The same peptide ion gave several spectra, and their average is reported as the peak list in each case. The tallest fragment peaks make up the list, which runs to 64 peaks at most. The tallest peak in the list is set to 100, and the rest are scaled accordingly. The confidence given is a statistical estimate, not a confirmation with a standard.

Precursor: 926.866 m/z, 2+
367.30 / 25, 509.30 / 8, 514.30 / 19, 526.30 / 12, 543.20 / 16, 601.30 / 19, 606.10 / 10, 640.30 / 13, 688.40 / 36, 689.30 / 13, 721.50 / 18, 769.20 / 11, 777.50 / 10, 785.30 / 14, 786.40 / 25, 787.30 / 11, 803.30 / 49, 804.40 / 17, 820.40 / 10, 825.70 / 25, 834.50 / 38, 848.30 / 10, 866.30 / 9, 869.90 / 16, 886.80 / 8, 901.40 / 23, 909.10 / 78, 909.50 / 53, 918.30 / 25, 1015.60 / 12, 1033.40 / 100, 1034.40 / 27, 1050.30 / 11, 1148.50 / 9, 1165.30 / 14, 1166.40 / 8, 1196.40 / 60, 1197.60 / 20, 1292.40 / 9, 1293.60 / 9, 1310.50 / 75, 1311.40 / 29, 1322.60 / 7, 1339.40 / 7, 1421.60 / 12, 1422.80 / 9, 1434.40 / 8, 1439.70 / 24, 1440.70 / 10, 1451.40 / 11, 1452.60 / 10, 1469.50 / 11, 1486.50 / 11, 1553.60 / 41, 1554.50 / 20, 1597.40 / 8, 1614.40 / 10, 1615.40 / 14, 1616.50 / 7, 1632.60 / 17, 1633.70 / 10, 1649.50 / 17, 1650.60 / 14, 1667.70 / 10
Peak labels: 367.30 (y3), 514.30 (y4), 601.30 (y5), 688.40 (y6), 803.30 (y7), 1033.40 (y9), 1196.40 (y10), 1310.50 (y11), 1439.70 (y12), 1553.60 (y13), 777.50 (y13 2+), 1667.70 (y14), 834.50 (y14 2+), 869.90 (y15 2+), 543.20 (b5), 820.40 (b7), 1050.30 (b9), 1165.30 (b10), 1339.40 (b12), 1486.50 (b13), 1649.50 (b14), 785.30 (y7-H2O), 786.40 (y7-NH3), 901.40 (y8-NH3), 1421.60 (y12-H2O), 526.30 (b5-NH3), 640.30 (b6-NH3), 1148.50 (b10-NH3), 1322.60 (b12-NH3), 1469.50 (b13-NH3), 1632.60 (b14-NH3), 689.30 (y6 M+1), 787.30 (y7-NH3 M+1), 804.40 (y7 M+1), 1034.40 (y9 M+1), 1166.40 (b10 M+1), 1197.60 (y10 M+1), 1311.40 (y11 M+1), 1440.70 (y12 M+1), 1554.50 (y13 M+1), 1633.70 (b14-NH3 M+1), 1650.60 (b14 M+1)
Top hit: NANNENYDDDSSFYGK
Assignment confidence: 0.99
Other contenders: none found
Formula: C77H105N21O33
Theoretical neutral mass: 1851.7184 Da
Matched intensity: 72%

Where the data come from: The specimen is from Schizosaccharomyces pombe. Fragmentation was carried out by CID. Fragment m/z values are accurate only to about 0.5.